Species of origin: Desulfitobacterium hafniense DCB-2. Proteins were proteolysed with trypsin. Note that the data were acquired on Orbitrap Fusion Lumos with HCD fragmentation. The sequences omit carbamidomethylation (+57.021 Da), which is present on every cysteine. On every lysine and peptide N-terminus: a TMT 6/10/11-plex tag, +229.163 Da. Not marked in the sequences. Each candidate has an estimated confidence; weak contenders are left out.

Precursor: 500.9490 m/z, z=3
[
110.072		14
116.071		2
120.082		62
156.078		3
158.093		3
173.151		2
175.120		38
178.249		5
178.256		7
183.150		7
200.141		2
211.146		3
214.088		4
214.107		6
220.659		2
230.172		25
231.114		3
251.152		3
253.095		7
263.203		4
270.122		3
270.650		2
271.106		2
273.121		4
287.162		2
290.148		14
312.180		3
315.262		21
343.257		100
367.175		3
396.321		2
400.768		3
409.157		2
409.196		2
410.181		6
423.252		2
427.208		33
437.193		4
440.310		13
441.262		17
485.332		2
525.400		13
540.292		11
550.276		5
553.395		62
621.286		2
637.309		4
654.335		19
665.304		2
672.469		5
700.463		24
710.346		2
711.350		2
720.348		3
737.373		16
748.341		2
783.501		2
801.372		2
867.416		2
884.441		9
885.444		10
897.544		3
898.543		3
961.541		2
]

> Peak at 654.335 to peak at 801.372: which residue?
The interval measures 147.037 and matches methionine (M) with oxidation, residue mass 147.035.

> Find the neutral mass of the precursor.
Neutral mass = 3 × (m/z − 1.00728) = 1499.825 Da.

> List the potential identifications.
1) IPIFM[Oxidation]NIHDR (99%)

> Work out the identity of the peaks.
175.120 y1
290.148 y2
427.208 y3
214.107 y3++
540.292 y4
270.650 y4++
654.335 y5
801.372 y6
343.257 b1
440.310 b2
553.395 b3
700.463 b4
961.541 b6
158.093 y1-NH3
273.121 y2-NH3
409.196 y3-H2O
410.181 y3-NH3
637.309 y5-NH3
737.373 y6-CH4SO
884.441 y7-CH4SO
783.501 b5-CH4SO
897.544 b6-CH4SO
315.262 a1
525.400 a3
672.469 a4
183.150 internal PI-CO
211.146 internal PI
251.152 internal IH
253.095 internal HD
409.157 internal FM[Oxidation]N
110.072 immonium H
120.082 immonium F
230.172 cleaved tag
885.444 y7-CH4SO isotope
898.543 b6-CH4SO isotope

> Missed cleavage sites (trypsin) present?
Missed cleavages: none.

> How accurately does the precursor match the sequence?
Calc. m/z 500.9447, error +8.7 ppm.

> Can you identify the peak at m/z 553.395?
m/z 553.395 is labelled b3, which refers to the first 3 residues (IPI), charge 1+.